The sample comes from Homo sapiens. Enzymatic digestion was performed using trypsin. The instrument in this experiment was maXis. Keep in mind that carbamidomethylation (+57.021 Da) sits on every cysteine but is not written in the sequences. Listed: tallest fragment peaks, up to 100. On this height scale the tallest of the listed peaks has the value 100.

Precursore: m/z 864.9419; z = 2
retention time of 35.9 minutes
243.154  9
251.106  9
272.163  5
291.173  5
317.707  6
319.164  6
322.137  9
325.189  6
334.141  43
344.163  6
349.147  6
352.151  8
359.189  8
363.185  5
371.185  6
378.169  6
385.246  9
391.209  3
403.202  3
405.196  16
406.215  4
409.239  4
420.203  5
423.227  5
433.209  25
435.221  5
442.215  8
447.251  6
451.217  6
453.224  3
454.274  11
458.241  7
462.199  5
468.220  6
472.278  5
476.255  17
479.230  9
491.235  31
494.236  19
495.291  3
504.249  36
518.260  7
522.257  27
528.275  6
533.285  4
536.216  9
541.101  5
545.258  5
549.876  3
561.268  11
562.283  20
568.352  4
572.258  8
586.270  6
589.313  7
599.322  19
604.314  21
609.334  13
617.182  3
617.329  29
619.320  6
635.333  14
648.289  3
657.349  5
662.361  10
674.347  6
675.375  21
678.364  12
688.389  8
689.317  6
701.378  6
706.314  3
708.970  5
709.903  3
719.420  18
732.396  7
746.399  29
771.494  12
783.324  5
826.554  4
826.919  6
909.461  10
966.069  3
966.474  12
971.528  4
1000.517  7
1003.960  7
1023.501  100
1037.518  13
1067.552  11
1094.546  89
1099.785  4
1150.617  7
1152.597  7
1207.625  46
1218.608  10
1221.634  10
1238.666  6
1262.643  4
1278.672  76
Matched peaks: nothing assigned
Matches: none found
Neutral mass: 1727.869 Da